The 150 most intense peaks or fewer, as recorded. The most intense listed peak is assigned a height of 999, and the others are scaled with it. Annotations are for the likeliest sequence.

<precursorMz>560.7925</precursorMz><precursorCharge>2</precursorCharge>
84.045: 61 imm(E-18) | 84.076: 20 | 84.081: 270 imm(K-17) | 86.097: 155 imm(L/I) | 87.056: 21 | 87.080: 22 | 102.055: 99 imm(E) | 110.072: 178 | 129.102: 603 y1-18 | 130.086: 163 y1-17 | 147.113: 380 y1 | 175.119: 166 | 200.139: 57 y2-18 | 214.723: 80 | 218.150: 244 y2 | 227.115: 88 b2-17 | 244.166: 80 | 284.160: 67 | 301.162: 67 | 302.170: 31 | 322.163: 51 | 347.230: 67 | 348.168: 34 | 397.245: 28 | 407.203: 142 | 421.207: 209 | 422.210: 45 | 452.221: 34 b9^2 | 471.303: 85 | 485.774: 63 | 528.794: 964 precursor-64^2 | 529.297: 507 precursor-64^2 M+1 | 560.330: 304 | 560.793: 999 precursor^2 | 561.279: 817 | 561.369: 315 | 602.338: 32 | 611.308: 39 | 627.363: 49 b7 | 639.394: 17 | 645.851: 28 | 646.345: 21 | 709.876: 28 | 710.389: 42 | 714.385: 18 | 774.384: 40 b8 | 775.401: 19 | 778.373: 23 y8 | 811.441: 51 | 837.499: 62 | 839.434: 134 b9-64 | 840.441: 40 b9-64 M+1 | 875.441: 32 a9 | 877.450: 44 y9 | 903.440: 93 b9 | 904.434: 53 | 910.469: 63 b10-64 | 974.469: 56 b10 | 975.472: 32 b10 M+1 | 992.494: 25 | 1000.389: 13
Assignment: SRVGLGGM(ox)EAK
Match probability: 99%
Mods: oxidation on M8 | Formula: C45H81N15O16S | Theoretical neutral mass: 1119.5706 Da | Error: -0.2 ppm | Matched intensity: 61% | Bonds covered: 6 of 10 | Protein: Delta-1-pyrroline-5-carboxylate synthase (Aldh18a1, Q9Z110) | Residues: 301-311 | Protein's organism: Mus musculus | Observed mass: 1119.570 Da | Residues whose order the peaks leave open: S1-R2, G4-G7

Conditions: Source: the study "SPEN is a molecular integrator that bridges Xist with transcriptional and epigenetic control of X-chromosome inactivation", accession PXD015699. Organism: Mus musculus. Sample details: material: nuclear extract; extract: GFP-trap immunoprecipitate. Protein cleavage by trypsin. Instrument = Q Exactive HF-X; fragmentation = HCD.